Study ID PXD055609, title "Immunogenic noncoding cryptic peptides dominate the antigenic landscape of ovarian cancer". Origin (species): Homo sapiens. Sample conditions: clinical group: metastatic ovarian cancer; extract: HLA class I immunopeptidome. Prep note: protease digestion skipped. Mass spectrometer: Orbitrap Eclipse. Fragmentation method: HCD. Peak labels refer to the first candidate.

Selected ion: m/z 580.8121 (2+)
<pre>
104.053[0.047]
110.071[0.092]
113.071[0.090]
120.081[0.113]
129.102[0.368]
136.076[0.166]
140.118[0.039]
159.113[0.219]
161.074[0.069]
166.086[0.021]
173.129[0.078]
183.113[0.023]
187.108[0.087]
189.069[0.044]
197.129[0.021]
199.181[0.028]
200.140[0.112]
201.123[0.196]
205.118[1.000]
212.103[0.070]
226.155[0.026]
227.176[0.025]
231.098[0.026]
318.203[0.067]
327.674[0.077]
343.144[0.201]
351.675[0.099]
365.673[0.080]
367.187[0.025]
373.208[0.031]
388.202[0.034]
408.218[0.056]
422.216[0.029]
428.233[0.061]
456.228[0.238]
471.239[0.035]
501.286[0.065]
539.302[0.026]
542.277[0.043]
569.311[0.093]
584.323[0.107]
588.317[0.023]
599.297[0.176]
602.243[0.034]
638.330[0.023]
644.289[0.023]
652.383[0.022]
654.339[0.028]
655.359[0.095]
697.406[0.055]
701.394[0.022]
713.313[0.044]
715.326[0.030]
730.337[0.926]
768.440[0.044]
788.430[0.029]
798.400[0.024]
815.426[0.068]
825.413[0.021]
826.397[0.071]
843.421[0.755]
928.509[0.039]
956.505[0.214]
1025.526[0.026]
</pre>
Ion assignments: 205.118 y2+, 318.203 y3+, 189.069 b2+, 388.202 b4+, 599.297 b6+, 730.337 b7+, 365.673 b7++, 843.421 b8+, 422.216 b8++, 956.505 b9+, 187.108 y2-H2O+, 713.313 b7-NH3+, 825.413 b8-H2O+, 826.397 b8-NH3+, 1025.526 b10-H2O+, 161.074 a2+, 815.426 a8+, 928.509 a9+, 173.129 IS-CO internal, 183.113 IS-H2O internal, 199.181 II-CO internal, 200.140 AK internal, 201.123 IS internal, 212.103 PN internal, 226.155 KP internal, 227.176 II internal, 343.144 PNM internal, 428.233 MAKP internal, 456.228 PNMI internal, 471.239 KPNM internal, 569.311 PNMII internal, 104.053 imm(M)
Call: GMAKPNMIISV
Match confidence: very strong
Theoretical neutral mass: 1159.6093 Da
Precursor error: +0.3 ppm
Bonds covered: 6 of 10
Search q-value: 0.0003
Organism: Homo sapiens
Residues the ladder does not order: G1-M2, A3-K4, P5-N6, S10-V11